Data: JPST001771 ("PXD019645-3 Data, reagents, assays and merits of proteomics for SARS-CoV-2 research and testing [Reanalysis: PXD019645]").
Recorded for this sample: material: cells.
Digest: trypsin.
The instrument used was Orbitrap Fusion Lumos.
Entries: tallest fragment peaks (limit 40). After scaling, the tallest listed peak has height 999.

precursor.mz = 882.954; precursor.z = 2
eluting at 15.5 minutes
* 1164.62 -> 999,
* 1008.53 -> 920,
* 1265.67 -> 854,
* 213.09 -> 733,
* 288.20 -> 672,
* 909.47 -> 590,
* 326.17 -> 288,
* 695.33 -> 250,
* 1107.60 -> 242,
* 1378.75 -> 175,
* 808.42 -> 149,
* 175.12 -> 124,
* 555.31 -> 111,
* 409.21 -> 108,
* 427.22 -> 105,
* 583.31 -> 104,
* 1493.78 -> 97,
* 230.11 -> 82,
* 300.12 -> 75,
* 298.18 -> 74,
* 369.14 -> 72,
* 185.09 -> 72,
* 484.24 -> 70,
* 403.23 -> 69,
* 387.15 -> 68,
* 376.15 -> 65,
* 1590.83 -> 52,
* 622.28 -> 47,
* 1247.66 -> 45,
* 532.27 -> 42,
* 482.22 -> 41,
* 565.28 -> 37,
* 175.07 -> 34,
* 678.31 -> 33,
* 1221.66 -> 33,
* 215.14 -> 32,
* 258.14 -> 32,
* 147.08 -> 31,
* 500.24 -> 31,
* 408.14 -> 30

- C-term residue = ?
  Arginine (R).

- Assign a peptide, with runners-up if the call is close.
  1. SSPDLTGVVTIYEDLR (0.99)

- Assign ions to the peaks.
  - 147.08: a2+
- 175.07: b2+
- 175.12: y1+
- 185.09: int(SP)
- 213.09: int(PD)
- 215.14: int(LT)
- 258.14: int(TGV)
- 288.20: y2+
- 300.12: int(SPD)
- 326.17: int(PDL)
- 369.14: b4-H2O+
- 387.15: b4+
- 403.23: y3+
- 408.14: int(YED)
- 427.22: int(PDLT)
- 482.22: b5-H2O+
- 484.24: int(PDLTG)
- 500.24: b5+
- 532.27: y4+
- 583.31: int(PDLTGV)
- 678.31: y5-NH3+
- 695.33: y5+
- 808.42: y6+
- 909.47: y7+
- 1008.53: y8+
- 1107.60: y9+
- 1164.62: y10+
- 1247.66: y11-H2O+
- 1265.67: y11+
- 1378.75: y12+
- 1493.78: y13+
- 1590.83: y14+

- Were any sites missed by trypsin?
  No.